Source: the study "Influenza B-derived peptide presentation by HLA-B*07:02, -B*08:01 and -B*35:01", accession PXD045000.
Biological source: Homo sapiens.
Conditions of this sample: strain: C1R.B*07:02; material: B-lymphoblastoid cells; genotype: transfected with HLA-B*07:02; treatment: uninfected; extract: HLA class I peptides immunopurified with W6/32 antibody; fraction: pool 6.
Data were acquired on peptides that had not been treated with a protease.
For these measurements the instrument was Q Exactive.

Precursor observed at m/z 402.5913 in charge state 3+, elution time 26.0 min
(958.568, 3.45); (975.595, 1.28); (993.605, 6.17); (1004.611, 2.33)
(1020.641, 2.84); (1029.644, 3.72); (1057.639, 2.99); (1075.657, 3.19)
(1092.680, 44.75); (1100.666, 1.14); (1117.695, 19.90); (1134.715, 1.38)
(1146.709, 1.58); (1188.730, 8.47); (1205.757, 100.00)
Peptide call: APRQPRLRVL
Estimated confidence: 0.60
Neutral mass: 1204.752 Da
What each peak is:
- b8-NH3+, 958.568
- b8+, 975.595
- y8-NH3+, 1020.641
- b9-NH3+, 1057.639
- y9-NH3+, 1117.695
- y9+, 1134.715
- precursor+, 1205.757